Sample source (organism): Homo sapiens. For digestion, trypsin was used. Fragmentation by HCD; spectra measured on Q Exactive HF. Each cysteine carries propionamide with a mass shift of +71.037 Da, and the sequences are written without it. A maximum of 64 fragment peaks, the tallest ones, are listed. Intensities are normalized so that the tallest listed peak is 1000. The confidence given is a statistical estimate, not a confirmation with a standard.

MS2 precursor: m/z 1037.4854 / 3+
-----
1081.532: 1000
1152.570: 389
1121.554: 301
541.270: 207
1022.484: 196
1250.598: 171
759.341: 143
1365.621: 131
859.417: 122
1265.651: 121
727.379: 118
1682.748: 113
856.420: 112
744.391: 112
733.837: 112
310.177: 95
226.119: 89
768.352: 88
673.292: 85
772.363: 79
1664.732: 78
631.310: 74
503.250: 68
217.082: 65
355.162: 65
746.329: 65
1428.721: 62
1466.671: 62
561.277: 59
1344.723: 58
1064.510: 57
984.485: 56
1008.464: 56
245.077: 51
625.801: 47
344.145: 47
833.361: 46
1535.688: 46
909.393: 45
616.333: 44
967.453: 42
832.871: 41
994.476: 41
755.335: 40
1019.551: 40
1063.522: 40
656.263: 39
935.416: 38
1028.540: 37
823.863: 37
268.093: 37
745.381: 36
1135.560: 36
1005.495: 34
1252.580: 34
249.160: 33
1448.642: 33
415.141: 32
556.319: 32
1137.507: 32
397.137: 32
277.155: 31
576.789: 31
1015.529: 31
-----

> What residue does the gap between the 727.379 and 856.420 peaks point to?
Observed difference: 129.041. Matching residue: glutamate (E). Residue mass: 129.043.

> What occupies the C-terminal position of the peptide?
K, lysine.

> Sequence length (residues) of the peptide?
Residue count: 26.

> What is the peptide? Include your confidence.
LPYELQDYVEDTSEYLAPQEGNFVYK - 0.85; or PLYELQDYVEDTSEYLAPQEGNFVYK - 0.10
Two adjacent residues could be the other way round.

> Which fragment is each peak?
217.082 -> internal-DT | 226.119 -> internal-PQ | 245.077 -> internal-ED | 249.160 -> internal-YL-CO | 277.155 -> internal-YL | 310.177 -> y2 | 344.145 -> internal-VED | 355.162 -> internal-PQE | 503.250 -> b4 | 541.270 -> y9++ | 556.319 -> y4 | 576.789 -> y10++ | 616.333 -> b5 | 631.310 -> internal-PYELQ | 673.292 -> internal-PQEGNF | 727.379 -> y6 | 744.391 -> b6 | 856.420 -> y7 | 859.417 -> b7 | 967.453 -> y8-NH3 | 984.485 -> y8 | 1022.484 -> b8 | 1063.522 -> y9-H2O | 1064.510 -> y9-NH3 | 1081.532 -> y9 | 1121.554 -> b9 | 1152.570 -> y10 | 1250.598 -> b10 | 1265.651 -> y11 | 1365.621 -> b11 | 1428.721 -> y12 | 1466.671 -> b12 | 1535.688 -> b13-H2O | 1664.732 -> b14-H2O | 1682.748 -> b14

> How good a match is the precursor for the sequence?
Theory gives m/z 1037.4888; the error is then -3.2 ppm.